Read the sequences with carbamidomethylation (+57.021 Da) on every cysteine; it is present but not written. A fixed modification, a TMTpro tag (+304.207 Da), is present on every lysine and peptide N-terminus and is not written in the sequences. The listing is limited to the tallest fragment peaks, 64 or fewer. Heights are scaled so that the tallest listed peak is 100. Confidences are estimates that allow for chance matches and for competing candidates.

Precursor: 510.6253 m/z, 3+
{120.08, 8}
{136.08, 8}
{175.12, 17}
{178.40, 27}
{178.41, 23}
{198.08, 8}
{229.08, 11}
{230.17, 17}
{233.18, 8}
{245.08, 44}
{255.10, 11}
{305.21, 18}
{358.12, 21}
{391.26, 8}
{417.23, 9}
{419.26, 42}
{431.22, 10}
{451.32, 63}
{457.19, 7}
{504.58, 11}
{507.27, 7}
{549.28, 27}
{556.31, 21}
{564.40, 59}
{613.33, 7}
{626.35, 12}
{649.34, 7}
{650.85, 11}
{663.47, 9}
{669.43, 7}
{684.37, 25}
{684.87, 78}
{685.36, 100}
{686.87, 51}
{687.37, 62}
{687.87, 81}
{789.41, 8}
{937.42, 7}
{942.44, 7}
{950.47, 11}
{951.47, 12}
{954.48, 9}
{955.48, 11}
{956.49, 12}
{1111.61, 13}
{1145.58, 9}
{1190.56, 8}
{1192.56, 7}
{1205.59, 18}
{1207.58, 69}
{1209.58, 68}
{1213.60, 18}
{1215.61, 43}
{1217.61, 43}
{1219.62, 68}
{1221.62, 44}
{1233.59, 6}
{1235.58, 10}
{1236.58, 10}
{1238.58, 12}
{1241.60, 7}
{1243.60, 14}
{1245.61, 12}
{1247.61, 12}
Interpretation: unknown

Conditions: The sample was prepared from Homo sapiens. Enzyme used for proteolysis: trypsin. The measurements used Orbitrap Fusion Lumos as the mass spectrometer and HCD for fragmentation.